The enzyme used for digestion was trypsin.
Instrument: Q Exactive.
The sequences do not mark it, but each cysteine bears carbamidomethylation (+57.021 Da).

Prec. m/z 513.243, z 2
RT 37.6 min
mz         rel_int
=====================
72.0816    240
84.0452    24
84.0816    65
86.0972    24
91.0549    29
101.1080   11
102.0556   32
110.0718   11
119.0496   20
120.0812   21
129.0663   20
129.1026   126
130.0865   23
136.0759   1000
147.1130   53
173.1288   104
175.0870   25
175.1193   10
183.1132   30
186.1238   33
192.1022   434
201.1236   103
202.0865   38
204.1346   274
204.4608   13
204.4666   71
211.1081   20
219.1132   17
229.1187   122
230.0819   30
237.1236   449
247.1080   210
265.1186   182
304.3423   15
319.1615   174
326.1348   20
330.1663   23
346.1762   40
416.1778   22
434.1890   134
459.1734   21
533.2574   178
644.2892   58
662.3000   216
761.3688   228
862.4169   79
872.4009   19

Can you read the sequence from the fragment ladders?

The neutral mass of the precursor (m/z 513.243, 2+) is 1024.471 Da.

y series, reading in from the C-terminus, initial value water plus a proton (19.018):
y1 147.1130: +128.0952 = K
y2 204.1346: +57.0216 = G
y3 319.1615: +115.0269 = D
y4 434.1890: +115.0275 = D
y5 533.2574: +99.0684 = V
y6 662.3000: +129.0426 = E
y7 761.3688: +99.0688 = V
y8 862.4169: +101.0481 = T
Gap from the last y ion to MH+: 163.06 = Y

The spectrum matches YTVEVDDGK, whose calculated mass is 1024.471 Da.

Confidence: 99%
Fragment assignments: Imm-V (72.0816) | Imm-E-H2O (84.0452) | Imm-K-NH3 (84.0816) | Imm-K (101.1080) | Imm-E (102.0556) | y1-H2O (129.1026) | y1-NH3 (130.0865) | Imm-Y (136.0759) | y1 (147.1130) | int. TV-CO (173.1288) | int. TV-H2O (183.1132) | y2-H2O (186.1238) | int. TV (201.1236) | y2 (204.1346) | int. VE-H2O (211.1081) | int. VE (229.1187) | a2 (237.1236) | b2-H2O (247.1080) | b2 (265.1186) | y3 (319.1615) | int. TVE (330.1663) | b3-H2O (346.1762) | y4-H2O (416.1778) | y4 (434.1890) | int. EVDD (459.1734) | y5 (533.2574) | y6-H2O (644.2892) | y6 (662.3000) | y7 (761.3688) | y8 (862.4169)